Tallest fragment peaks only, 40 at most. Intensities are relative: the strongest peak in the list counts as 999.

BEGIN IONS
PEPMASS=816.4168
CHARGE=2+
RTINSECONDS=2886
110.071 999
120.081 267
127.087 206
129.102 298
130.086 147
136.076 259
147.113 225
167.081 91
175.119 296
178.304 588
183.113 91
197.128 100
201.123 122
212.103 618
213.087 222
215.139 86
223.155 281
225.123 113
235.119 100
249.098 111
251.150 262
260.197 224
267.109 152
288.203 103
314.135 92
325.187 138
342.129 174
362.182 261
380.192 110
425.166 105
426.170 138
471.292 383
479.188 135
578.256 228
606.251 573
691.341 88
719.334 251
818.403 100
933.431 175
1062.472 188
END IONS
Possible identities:
- [Formyl]-VPDEHIVDEVPNIK (favoured)
Precursor neutral mass: 1630.819 Da
Labelled peaks: immonium H (110.071), b5 (606.251), y4 (471.292), y1-H2O (129.102), int(EHI-H2O) (362.182), b6 (719.334), a5 (578.256), y1 (147.113), y2 (260.197), b9 (1062.472), b8 (933.431), int(PDE) (342.129), y1-NH3 (130.086), int(PNI) (325.187), int(PDEH) (479.188), b2 (225.123), int(EHI) (380.192), b7 (818.403), a2 (197.128), a6 (691.341)

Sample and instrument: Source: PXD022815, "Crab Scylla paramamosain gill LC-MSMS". The analysed material came from Scylla paramamosain. Enzyme used for proteolysis: trypsin. For these measurements the instrument was Orbitrap Fusion Lumos and fragmentation was done by HCD.